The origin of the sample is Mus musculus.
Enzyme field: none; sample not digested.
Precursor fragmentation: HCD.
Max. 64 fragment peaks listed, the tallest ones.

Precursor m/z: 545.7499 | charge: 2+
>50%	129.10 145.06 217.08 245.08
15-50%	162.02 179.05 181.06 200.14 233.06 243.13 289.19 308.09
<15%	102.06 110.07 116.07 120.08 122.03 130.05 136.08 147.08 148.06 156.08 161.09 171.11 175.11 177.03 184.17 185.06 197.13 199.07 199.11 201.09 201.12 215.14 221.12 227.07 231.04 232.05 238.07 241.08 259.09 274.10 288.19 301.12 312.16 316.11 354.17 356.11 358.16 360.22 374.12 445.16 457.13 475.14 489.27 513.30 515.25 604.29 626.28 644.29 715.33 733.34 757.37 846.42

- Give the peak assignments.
  161.09	y(2) +AA
289.19	y(3) +K
360.22	y(4) +A
489.27	y(5) +E
604.29	y(6) +D
733.34	y(7) +E
846.42	y(8) +L
245.08	b(2) +DE
358.16	b(3) +L
715.33	y(7)-H2O
227.07	b(2)-H2O
217.08	a(2)
316.11	int(DEA)
356.11	int(EDE-H2O)
374.12	int(EDE)
445.16	int(EDEA)
102.06	immonium E

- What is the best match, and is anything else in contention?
  DELEDEAKAA
Est. probability: 99%

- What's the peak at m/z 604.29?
  Ion y(6) is the peak at m/z 604.29: the last 6 residues (DEAKAA), charge 1+.

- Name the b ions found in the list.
  b2 and b3.

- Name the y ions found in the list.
  y2, y3, y4, y5, y6, y7 and y8.

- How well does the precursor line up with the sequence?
  The calculated m/z comes out at 545.7486, for an error of +2.4 ppm.